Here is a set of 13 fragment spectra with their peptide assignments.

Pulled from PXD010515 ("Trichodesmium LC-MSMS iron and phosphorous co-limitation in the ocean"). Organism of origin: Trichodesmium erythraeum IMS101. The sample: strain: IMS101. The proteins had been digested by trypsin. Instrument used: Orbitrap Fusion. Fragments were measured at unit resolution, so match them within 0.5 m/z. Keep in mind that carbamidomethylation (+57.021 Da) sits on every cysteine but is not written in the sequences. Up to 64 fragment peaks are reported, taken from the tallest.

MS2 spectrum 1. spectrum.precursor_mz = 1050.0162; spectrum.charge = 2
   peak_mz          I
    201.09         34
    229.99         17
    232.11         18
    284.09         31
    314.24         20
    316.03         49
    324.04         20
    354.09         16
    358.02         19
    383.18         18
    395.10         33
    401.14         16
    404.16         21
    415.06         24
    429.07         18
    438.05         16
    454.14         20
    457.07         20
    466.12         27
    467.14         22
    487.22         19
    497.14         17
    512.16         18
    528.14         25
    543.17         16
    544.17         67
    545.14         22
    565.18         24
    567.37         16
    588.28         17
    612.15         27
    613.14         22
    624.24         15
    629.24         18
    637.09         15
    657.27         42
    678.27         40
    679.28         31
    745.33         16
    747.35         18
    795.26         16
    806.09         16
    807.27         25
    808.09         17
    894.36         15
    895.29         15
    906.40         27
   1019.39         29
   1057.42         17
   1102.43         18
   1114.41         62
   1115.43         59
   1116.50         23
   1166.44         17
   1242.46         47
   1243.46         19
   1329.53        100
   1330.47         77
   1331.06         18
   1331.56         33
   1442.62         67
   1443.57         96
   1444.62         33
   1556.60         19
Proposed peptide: DLGEEIISQGYTDLVAYGR
Conf.: 99%
Also possible: none
Explained intensity: 42% | Stretches of unproven order: D1-E4, T12-D13, G18-R19
Marked peaks: y2 at 232.11 | y3 at 395.10 | y4 at 466.12 | y5 at 565.18 | y6 at 678.27 | y8 at 894.36 | y9 at 1057.42 | y10 at 1114.41 | y11 at 1242.46 | y12 at 1329.53 | y13 at 1442.62 | b4 at 415.06 | b5 at 544.17 | b6 at 657.27 | a2 at 201.09 | a6 at 629.24 | b5 13C at 545.14 | y11 13C at 1243.46 | y12 13C at 1330.47

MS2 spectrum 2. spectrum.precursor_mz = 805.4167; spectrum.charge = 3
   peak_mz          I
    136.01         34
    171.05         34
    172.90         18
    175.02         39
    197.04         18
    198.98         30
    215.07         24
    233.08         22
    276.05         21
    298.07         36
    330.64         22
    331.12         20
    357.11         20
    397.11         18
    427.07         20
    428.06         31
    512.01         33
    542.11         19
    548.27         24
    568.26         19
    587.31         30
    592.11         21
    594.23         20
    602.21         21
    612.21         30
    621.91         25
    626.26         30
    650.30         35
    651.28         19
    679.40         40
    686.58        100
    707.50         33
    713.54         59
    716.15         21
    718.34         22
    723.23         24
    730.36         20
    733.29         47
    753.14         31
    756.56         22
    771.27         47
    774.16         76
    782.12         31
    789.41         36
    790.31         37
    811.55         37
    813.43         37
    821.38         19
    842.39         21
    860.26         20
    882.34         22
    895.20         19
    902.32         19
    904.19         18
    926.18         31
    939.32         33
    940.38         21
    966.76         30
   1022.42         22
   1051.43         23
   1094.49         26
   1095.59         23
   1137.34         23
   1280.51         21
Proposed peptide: VVSLDEM(ox)PNTEDILETPVVVAK
Conf.: 90%
Also possible: none
Explained intensity: 19% | Stretches of unproven order: S3-M7, P8-N9, T10-E11, D12-I13, P17-K22
Marked peaks: y6 at 612.21 | y7 at 713.54 | y8 at 842.39 | y11^2 at 592.11 | y13^2 at 707.50 | y15^2 at 813.43 | b2 at 198.98 | b7 at 790.31 | b13^2 at 730.36 | b16^2 at 902.32 | a2 at 171.05

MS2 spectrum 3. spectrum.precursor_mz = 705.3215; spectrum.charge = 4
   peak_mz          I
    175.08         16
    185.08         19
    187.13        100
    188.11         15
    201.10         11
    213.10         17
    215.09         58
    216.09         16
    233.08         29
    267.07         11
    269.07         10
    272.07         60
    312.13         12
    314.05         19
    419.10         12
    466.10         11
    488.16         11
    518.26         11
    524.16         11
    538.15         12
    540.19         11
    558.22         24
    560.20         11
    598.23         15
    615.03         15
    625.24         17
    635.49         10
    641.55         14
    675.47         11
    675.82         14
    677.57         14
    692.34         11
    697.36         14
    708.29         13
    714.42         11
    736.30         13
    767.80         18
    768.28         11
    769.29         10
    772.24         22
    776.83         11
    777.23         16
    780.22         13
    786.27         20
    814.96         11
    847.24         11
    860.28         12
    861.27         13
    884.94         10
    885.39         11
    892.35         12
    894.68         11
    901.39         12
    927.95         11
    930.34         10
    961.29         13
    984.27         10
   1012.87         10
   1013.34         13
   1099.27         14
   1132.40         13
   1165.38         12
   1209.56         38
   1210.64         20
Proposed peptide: TLVLSTDPAHSLADSFDM(ox)EM(ox)SHEPR
Conf.: 98%
Also possible: none
Explained intensity: 38% | Stretches of unproven order: T1-L2, L4-A9, S11-M18
Marked peaks: y1 at 175.08 | y2 at 272.07 | y3^2 at 201.10 | y4 at 538.15 | y5 at 625.24 | y6 at 772.24 | y7 at 901.39 | y15^2 at 892.35 | y16^2 at 961.29 | b2 at 215.09 | b3 at 314.05 | b10^2 at 518.26 | b22^2 at 1209.56 | a2 at 187.13

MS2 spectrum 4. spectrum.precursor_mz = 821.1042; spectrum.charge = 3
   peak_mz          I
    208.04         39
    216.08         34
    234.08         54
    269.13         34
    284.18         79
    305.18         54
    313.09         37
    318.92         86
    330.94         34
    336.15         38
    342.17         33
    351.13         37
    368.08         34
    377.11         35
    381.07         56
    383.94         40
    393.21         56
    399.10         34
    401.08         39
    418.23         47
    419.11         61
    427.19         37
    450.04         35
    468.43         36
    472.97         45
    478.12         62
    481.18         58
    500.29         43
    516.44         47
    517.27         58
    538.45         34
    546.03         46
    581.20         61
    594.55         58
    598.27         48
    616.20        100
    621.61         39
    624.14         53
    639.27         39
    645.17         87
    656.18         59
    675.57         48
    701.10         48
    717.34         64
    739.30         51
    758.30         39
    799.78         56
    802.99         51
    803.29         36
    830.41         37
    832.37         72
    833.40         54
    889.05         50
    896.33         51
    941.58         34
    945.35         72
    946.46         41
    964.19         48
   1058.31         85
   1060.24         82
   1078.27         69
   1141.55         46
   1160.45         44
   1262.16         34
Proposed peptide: GNFQTWNDILLTLLDTPTIASK
Conf.: 90%
Also possible: none
Explained intensity: 21% | Stretches of unproven order: G1-F3, Q4-L13, P17-T18, S21-K22
Marked peaks: y2 at 234.08 | y3 at 305.18 | y4 at 418.23 | y6 at 616.20 | y7 at 717.34 | y8 at 832.37 | y9 at 945.35 | b3 at 318.92 | y10 or b9-H2O at 1058.31 | y9 13C at 946.46

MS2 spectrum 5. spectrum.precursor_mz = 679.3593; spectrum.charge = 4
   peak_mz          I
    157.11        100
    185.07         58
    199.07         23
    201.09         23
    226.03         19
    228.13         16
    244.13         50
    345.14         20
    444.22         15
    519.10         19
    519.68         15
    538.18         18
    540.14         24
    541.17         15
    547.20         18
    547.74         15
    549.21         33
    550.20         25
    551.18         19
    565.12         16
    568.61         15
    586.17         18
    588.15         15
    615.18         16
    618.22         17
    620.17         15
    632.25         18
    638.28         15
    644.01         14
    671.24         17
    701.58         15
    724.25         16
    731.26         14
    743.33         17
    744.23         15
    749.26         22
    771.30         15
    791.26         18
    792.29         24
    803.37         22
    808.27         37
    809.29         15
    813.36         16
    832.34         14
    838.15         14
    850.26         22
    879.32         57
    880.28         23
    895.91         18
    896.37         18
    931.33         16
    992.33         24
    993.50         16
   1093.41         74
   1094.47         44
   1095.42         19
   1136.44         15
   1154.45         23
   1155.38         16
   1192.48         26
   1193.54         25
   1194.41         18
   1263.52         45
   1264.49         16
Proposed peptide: ALVQSVHSLSDGSGLAVTIAHYYTPK
Conf.: 90%
Also possible: none
Explained intensity: 48% | Stretches of unproven order: A1-L2, V3-S10, D11-L15, P25-K26
Marked peaks: y2 at 244.13 | y3 at 345.14 | y5 at 671.24 | y6 at 808.27 | y7 at 879.32 | y8 at 992.33 | y9 at 1093.41 | y9^2 at 547.20 | y10 at 1192.48 | y11 at 1263.52 | y16^3 at 565.12 | b2 at 185.07 | y2-H2O at 226.03 | y6-NH3 at 791.26 | a2 at 157.11 | y11^2 or b13-H2O^2 at 632.25 | y6 13C at 809.29 | y7 13C at 880.28 | y8 13C at 993.50 | y9 13C at 1094.47 | y11 13C at 1264.49

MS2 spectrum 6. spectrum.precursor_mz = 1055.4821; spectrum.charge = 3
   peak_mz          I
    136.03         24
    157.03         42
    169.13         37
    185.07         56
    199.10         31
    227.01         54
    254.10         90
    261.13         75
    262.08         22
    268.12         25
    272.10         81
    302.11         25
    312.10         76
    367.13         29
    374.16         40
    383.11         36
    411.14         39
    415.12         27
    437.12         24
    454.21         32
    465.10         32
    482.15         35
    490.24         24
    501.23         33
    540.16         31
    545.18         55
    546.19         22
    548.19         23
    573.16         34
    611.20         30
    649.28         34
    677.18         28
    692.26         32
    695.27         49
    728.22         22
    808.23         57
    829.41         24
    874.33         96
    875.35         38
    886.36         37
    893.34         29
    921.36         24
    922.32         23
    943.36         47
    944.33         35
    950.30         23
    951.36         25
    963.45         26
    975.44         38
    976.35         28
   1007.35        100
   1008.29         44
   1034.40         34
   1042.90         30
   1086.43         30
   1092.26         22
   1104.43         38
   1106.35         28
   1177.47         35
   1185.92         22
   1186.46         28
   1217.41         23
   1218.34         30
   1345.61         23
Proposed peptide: VGVPEPGFYTEIFNSDAGNYGGSNM(ox)GNLGGK
Conf.: 90%
Also possible: none
Explained intensity: 24% | Stretches of unproven order: V1-G2, V3-E5, P6-N14, S15-Y20, S23-N24, G26-N27, G29-K31
Marked peaks: y3 at 261.13 | y4 at 374.16 | y6 at 545.18 | y7 at 692.26 | y9 at 893.34 | y10 at 950.30 | y11 at 1007.35 | y17^2 at 808.23 | b2 at 157.03 | b5 at 482.15 | Imm-Y at 136.03 | y6 13C at 546.19 | y11 13C at 1008.29

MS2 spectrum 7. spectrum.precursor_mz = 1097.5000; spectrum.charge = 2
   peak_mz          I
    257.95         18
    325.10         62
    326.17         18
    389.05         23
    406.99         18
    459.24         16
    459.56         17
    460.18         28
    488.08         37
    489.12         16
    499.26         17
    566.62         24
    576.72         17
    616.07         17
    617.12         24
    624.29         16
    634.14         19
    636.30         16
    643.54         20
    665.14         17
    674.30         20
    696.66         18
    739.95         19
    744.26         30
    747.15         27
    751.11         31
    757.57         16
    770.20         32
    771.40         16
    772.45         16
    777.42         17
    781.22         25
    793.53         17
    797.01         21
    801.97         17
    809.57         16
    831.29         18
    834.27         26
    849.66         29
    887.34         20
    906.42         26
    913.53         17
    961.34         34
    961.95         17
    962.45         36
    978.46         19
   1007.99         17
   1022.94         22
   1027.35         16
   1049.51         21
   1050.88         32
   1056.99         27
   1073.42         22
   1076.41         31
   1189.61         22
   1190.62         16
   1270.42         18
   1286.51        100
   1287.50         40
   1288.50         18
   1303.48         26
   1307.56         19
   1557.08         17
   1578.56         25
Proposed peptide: (pyro)-QVNYQEYPIDGDDIEREK
Conf.: 90%
Also possible: none
Explained intensity: 31% | Stretches of unproven order: Q1-N3, E6-Y7, G11-D13, I14-K18
Marked peaks: y5 at 674.30 | y8 at 961.34 | y9 at 1076.41 | y10 at 1189.61 | y11 at 1286.51 | y13 at 1578.56 | b3 at 325.10 | b4 at 488.08 | b5 at 616.07 | y7-NH3 at 887.34 | a4 at 460.18 | b4 13C at 489.12 | y10 13C at 1190.62 | y11 13C at 1287.50

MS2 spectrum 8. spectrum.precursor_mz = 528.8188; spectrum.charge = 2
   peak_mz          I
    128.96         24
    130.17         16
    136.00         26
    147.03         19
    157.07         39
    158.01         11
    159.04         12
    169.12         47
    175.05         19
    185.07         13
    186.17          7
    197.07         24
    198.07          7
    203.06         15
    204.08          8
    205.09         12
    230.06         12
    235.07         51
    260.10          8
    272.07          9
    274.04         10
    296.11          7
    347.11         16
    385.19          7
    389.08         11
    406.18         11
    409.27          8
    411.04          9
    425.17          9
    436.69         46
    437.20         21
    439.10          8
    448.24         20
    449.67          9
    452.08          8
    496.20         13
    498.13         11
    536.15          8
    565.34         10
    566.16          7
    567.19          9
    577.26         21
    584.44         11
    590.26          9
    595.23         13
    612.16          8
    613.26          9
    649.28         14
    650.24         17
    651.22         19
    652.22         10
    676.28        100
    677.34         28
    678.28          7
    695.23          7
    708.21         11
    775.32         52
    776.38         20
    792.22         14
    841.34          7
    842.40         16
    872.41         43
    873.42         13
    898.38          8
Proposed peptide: ALPVVETSLK
Conf.: 99%
Also possible: none
Explained intensity: 40% | Stretches of unproven order: A1-L2
Marked peaks: y1 at 147.03 | y2 at 260.10 | y3 at 347.11 | y4 at 448.24 | y5 at 577.26 | y6 at 676.28 | y7 at 775.32 | y8 at 872.41 | y8^2 at 436.69 | b2 at 185.07 | a2 at 157.07 | y6 13C at 677.34 | y7 13C at 776.38 | y8 13C at 873.42

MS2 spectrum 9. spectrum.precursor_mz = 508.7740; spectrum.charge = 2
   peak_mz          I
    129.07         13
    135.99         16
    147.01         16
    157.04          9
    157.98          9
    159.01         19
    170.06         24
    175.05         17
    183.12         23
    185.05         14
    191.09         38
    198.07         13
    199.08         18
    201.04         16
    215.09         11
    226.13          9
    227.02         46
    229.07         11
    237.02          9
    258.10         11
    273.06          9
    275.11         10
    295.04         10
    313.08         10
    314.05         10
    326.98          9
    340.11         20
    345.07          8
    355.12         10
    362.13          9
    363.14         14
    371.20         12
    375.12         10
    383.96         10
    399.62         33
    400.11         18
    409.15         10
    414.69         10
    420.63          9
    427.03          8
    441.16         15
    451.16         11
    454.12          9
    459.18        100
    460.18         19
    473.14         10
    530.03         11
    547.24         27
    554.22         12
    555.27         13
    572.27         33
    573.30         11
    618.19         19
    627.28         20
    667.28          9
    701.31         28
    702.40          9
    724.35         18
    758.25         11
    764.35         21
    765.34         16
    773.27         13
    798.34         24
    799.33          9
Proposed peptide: AFPEIPSQK
Conf.: 99%
Also possible: none
Explained intensity: 43% | Stretches of unproven order: A1-F2
Marked peaks: y1 at 147.01 | y2 at 275.11 | y3 at 362.13 | y4 at 459.18 | y5 at 572.27 | y6 at 701.31 | y7 at 798.34 | y7^2 at 399.62 | y1-H2O at 129.07 | y2-NH3 at 258.10 | y3-NH3 at 345.07 | y4-H2O at 441.16 | y5-H2O at 554.22 | y5-NH3 at 555.27 | b2-H2O at 201.04 | b7-H2O at 724.35 | a2 at 191.09 | y4 13C at 460.18 | y5 13C at 573.30 | y6 13C at 702.40 | y7 13C at 799.33

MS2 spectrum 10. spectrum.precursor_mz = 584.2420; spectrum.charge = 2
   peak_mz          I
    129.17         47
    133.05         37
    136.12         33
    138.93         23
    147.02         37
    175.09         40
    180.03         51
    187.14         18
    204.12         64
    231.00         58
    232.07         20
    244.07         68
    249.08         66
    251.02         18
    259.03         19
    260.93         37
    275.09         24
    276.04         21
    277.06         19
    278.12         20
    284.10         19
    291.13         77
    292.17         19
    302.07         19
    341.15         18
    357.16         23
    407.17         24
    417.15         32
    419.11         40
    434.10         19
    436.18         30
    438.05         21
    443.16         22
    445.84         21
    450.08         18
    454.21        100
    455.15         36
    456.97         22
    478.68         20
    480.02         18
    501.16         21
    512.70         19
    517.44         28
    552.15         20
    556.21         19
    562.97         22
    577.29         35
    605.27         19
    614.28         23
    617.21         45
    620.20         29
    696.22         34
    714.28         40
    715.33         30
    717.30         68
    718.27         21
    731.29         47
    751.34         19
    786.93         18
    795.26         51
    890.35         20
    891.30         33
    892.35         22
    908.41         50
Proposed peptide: EFCNYYSGK
Conf.: 99%
Also possible: none
Explained intensity: 35% | Stretches of unproven order: E1-F2
Marked peaks: y1 at 147.02 | y2 at 204.12 | y3 at 291.13 | y4 at 454.21 | y5 at 617.21 | y6 at 731.29 | y7 at 891.30 | b2 at 277.06 | b5 at 714.28 | b2-H2O at 259.03 | b3-H2O at 419.11 | b5-H2O at 696.22 | a2 at 249.08 | Imm-Y at 136.12 | y4 13C at 455.15 | y7 13C at 892.35

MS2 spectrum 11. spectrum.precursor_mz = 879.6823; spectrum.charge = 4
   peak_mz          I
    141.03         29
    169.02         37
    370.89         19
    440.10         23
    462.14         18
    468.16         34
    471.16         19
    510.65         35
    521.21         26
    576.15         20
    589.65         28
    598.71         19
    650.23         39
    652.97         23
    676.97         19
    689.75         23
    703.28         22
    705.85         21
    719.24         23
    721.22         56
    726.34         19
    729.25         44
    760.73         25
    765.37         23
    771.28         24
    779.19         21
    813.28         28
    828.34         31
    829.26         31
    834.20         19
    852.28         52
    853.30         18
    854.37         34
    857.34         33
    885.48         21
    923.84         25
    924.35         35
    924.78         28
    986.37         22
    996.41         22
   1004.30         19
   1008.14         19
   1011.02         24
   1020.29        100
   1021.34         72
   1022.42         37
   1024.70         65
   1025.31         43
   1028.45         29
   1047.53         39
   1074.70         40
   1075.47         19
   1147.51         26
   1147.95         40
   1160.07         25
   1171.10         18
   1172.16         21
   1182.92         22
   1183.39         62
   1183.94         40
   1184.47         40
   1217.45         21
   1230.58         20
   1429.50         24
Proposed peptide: GCLHPDM(ox)PNLAFVGFVRPTIGSIPAMAEMQSR
Conf.: 90%
Also possible: none
Explained intensity: 36% | Stretches of unproven order: G1-H4, P5-P8, N9-L10, F12-V13, F15-P24, M29-R32
Marked peaks: y4 at 521.21 | y5 at 650.23 | y6 at 721.22 | y7 at 852.28 | y8^2 at 462.14 | y18^2 at 996.41 | y19^2 at 1024.70 | y21^2 at 1147.95 | y21^3 at 765.37 | y22^2 at 1183.39 | b4 at 468.16 | b8 at 924.35 | b10^2 at 576.15 | y6-H2O at 703.28 | y7-H2O at 834.20 | y23-H2O^2 at 1230.58 | a4 at 440.10 | y9 or b9-H2O at 1020.29 | y7 13C at 853.30

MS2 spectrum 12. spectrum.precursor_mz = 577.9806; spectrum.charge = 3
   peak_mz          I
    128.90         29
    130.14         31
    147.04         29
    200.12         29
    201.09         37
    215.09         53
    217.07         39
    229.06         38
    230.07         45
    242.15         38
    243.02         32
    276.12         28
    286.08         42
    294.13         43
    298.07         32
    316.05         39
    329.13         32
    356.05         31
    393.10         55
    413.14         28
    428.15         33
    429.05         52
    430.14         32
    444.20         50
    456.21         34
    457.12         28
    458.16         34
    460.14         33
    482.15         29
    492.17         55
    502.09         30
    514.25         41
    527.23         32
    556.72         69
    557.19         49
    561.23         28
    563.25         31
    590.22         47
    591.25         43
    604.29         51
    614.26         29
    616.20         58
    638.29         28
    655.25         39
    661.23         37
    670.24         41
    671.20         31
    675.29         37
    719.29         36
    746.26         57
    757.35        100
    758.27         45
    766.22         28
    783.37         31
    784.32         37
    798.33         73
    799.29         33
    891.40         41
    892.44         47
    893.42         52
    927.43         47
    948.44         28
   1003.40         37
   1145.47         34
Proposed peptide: VSELQNITQQVVVM(ox)K
Conf.: 99%
Also possible: none
Explained intensity: 22% | Stretches of unproven order: V1-E3, N6-I7, T8-Q9
Marked peaks: y1 at 147.04 | y2 at 294.13 | y3 at 393.10 | y4 at 492.17 | y5 at 591.25 | y6 at 719.29 | y8 at 948.44 | b3 at 316.05 | b4 at 429.05 | b5 at 557.19 | b7 at 784.32 | b12^2 at 670.24 | y2-H2O at 276.12 | b3-H2O at 298.07

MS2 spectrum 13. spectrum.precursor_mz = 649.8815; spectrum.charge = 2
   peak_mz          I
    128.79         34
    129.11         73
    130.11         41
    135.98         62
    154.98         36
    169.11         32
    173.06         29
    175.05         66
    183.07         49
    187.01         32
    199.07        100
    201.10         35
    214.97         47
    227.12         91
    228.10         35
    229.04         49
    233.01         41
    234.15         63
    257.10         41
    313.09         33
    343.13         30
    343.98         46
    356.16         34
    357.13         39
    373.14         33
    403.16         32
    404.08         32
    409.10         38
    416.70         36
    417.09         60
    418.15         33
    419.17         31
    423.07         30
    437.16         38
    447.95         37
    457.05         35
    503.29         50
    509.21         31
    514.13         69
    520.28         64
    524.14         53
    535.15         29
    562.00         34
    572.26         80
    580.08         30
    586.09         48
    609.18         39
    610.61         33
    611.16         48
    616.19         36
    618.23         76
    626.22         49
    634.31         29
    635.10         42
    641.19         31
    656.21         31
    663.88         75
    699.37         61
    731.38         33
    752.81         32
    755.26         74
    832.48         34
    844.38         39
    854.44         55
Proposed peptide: LLEVLLDVEQK
Conf.: 99%
Also possible: none
Explained intensity: 18% | Stretches of unproven order: E9-K11
Marked peaks: y3 at 404.08 | y4 at 503.29 | y5 at 618.23 | y6 at 731.38 | y7 at 844.38 | y7^2 at 423.07 | b2 at 227.12 | b3 at 356.16 | a2 at 199.07 | precursor-H2O^2 at 641.19